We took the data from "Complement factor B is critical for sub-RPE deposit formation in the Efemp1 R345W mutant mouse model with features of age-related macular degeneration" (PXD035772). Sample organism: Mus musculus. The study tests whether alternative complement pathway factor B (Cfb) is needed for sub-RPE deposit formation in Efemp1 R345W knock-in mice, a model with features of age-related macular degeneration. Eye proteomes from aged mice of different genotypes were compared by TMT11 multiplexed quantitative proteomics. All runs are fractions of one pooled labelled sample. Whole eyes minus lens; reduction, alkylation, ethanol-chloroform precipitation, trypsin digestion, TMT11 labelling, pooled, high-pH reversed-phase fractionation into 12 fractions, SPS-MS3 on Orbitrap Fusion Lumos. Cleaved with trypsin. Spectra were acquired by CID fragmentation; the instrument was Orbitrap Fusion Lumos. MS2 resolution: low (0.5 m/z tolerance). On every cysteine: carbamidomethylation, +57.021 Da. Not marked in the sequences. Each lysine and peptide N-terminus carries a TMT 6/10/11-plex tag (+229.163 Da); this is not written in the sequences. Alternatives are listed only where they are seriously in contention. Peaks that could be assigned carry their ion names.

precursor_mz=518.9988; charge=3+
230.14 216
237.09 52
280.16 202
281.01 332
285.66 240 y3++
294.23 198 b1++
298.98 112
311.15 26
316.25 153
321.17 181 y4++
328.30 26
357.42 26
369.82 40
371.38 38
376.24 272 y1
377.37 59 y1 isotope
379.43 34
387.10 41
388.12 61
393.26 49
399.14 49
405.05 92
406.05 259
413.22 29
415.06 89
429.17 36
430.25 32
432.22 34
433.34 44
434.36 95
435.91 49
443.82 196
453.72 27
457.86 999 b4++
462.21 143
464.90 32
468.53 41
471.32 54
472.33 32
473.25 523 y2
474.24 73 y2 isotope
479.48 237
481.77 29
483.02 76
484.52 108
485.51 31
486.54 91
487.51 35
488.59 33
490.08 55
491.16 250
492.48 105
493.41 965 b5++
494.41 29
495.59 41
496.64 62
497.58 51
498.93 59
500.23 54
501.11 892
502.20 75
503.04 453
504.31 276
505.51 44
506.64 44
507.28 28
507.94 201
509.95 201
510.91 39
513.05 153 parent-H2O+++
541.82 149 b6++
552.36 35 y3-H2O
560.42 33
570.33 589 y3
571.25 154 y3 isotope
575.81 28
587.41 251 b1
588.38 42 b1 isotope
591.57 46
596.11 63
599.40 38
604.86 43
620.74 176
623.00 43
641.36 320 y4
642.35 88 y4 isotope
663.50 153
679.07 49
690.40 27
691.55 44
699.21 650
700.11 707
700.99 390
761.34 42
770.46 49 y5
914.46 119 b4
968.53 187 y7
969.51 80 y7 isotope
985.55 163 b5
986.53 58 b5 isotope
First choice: KPTEAPPK
Confidence in the match: very strong
Precursor error: -0.3 ppm
Share of listed intensity explained: 40%
Bonds covered: 6 of 7
Protein match: H-2 class II histocompatibility antigen gamma chain (Cd74, P04441)